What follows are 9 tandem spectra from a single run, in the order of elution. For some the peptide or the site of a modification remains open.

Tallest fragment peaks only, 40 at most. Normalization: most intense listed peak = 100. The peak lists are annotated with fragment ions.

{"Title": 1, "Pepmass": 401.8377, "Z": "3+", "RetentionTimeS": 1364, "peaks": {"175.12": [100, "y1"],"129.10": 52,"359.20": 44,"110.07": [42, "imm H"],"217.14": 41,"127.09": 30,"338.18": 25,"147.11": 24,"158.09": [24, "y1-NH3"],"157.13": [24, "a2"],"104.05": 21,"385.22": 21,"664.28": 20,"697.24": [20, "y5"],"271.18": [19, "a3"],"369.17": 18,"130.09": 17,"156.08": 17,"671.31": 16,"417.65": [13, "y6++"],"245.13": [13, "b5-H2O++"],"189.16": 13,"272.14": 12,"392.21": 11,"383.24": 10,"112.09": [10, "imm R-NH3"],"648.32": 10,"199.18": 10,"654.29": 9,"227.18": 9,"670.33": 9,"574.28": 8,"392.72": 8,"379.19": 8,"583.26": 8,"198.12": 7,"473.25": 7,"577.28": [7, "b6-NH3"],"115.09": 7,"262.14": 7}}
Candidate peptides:
* ALNAHSDC(+57.02)C(+57.02)R (60%)

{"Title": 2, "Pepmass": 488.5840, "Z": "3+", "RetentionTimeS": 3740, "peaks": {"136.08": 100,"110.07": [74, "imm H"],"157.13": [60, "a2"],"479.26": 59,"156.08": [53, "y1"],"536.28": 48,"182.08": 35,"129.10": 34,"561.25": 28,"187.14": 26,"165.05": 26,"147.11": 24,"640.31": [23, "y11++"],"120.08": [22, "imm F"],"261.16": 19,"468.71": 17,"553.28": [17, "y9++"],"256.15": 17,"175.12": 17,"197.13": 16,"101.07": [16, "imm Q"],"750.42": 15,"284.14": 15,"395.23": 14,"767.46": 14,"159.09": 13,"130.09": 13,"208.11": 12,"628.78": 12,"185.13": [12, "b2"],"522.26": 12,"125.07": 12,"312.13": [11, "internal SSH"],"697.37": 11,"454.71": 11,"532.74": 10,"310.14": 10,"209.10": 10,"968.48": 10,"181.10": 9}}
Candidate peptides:
* ALSSHFQVTHTVH (70%)
* IASHLIDM(+15.99)AWYK (5%)

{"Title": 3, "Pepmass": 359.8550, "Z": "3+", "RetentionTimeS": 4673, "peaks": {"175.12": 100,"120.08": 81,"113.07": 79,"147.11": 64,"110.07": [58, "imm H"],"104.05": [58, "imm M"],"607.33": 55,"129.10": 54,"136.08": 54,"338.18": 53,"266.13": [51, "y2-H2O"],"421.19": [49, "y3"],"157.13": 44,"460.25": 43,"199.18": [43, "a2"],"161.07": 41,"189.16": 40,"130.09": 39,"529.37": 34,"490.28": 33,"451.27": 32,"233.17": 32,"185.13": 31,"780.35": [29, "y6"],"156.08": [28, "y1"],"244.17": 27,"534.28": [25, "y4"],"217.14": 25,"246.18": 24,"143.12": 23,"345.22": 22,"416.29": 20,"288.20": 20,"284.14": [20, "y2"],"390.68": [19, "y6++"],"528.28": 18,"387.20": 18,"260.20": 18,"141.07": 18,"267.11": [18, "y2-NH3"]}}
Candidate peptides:
* ILADMIHQH (98%)
Elemental formula: C47H76N14O13S
Calculated monoisotopic mass: 1076.5437 Da
Taxon: Gallus gallus
Residues the ladder does not order: I1-A3, D4-M5

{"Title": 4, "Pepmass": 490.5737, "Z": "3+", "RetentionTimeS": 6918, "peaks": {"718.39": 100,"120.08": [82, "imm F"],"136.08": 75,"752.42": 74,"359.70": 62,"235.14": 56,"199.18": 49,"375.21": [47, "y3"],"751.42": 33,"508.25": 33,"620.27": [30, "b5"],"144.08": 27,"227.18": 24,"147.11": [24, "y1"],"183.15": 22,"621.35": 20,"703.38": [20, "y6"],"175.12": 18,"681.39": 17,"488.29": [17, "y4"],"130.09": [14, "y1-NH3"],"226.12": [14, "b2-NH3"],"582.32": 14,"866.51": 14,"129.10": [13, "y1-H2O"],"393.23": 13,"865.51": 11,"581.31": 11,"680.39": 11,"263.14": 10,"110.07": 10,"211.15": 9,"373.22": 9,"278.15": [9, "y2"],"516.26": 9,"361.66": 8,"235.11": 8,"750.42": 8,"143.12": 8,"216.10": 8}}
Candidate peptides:
* GK(+57.02)DFDFSQLPMK (65%)
* (+57.02)-GKDFDFSQLPMK (10%)

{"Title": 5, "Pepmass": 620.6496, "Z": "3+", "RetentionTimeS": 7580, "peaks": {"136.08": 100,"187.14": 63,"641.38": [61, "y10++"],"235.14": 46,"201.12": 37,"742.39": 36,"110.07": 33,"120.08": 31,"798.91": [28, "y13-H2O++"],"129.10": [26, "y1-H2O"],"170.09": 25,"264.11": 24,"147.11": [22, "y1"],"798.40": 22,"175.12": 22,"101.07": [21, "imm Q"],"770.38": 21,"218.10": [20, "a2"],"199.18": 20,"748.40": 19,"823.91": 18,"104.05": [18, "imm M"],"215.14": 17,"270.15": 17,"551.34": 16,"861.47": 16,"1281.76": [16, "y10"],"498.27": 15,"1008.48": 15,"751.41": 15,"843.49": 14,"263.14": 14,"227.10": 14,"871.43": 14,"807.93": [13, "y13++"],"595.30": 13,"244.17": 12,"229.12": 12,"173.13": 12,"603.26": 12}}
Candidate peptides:
* NMDSMPELQK(+57.02)LQQLK (30%)

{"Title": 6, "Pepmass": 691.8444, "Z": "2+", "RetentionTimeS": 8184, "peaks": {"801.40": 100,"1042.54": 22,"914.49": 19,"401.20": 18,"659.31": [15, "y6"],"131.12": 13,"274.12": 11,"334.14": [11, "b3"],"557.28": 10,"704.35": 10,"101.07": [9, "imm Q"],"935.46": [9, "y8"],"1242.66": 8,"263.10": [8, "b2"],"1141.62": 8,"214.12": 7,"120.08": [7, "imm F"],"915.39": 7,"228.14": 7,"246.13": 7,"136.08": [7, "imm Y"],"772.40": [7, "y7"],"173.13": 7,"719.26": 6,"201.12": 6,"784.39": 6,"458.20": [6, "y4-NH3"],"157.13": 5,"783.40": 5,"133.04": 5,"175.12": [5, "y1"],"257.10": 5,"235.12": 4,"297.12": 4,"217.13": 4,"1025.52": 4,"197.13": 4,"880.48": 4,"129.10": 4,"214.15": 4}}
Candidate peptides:
* DFALYLPSQDGR picked at isotope +1 (99%)
Elemental formula: C62H92N16O20
Calculated monoisotopic mass: 1380.6674 Da
Taxon: Gallus gallus
Residues the ladder does not order: D1-F2, P7-G11

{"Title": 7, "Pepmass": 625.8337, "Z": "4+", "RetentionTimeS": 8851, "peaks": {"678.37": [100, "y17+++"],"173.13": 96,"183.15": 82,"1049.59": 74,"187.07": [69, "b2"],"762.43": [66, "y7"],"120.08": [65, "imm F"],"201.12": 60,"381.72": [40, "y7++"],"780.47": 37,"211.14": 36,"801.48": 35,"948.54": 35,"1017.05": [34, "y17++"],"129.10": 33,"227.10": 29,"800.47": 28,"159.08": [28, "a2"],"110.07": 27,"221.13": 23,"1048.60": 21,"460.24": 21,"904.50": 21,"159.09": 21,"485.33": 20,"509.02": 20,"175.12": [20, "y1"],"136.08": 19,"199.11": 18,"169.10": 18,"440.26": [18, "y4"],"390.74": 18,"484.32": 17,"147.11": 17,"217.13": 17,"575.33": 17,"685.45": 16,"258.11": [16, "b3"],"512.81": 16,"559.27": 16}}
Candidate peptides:
* GEAPLPEEDINKLFK(+57.02)PPQPPAR (20%)
* GEAPLPEEDINK(+57.02)LFKPPQPPAR (15%)

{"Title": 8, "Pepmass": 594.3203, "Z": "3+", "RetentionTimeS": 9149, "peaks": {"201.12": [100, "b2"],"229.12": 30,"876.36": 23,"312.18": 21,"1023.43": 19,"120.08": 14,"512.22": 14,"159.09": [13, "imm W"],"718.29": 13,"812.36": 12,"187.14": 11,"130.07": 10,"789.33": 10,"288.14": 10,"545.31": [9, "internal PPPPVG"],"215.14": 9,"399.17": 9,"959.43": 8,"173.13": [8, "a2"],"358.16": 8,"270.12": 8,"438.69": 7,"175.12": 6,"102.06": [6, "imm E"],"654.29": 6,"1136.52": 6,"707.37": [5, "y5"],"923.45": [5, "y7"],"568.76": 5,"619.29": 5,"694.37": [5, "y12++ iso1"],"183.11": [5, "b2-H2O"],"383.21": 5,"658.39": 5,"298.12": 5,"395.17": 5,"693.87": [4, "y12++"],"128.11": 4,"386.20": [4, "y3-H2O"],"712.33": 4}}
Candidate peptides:
* VTPPPPVGLSEW(+3.99)IEQK (35%)

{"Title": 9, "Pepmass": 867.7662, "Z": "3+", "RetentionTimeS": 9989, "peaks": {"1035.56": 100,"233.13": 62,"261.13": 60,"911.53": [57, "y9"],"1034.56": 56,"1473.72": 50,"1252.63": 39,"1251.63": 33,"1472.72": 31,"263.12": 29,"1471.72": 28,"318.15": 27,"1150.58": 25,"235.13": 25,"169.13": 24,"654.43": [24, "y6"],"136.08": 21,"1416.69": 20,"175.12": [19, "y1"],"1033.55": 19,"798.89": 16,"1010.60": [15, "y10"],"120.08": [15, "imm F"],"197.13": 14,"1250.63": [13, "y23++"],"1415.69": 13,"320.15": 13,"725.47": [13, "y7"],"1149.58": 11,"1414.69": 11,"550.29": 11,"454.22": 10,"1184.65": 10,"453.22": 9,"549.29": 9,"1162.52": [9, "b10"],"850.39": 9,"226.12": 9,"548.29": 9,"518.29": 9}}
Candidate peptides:
* TFGH(+57.02)ELSEFGLDNSVGEAPVVAIR (25%)
* TFGHE(+57.02)LSEFGLDNSVGEAPVVAIR (5%)
* TFGHELSE(+57.02)FGLDNSVGEAPVVAIR (5%)

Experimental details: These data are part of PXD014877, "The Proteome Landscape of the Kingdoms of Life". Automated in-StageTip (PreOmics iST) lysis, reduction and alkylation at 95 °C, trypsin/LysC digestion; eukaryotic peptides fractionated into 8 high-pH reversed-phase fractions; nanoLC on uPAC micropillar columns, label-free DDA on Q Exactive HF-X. Sample details: organism: Gallus gallus; fraction: high-pH fraction 7. The digest was prepared with trypsin. Ions fragmented via HCD.